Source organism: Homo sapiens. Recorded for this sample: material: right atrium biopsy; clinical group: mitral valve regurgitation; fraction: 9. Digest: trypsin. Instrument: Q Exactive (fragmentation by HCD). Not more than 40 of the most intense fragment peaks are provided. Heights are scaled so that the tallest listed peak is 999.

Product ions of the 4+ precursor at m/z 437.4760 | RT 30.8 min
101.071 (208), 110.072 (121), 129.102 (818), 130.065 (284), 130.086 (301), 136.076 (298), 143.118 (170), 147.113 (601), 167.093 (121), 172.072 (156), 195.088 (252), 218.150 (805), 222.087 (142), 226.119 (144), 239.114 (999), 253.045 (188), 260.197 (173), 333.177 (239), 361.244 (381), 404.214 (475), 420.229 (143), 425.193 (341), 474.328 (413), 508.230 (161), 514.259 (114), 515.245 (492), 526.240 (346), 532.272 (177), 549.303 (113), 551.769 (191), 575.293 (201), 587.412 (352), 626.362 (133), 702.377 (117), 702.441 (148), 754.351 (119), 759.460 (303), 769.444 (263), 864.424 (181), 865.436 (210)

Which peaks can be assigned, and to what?
mz,ion
147.113,y1 +K
218.150,y2 +A
333.177,y3 +D
167.093,y3++
404.214,y4 +A
532.272,y5 +Q
702.377,y7 +GI
865.436,y8 +Y
239.114,b2 +TH
425.193,b3 +W
526.240,b4 +T
754.351,b6 +LD
551.769,b9++ +KYG
129.102,y1-H2O
130.086,y1-NH3
514.259,y5-H2O
515.245,y5-NH3
508.230,b4-H2O
101.071,Q immonium
110.072,H immonium
136.076,Y immonium

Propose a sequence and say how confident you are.
THWTLDKYGIQADAK
Confidence: confident, 99%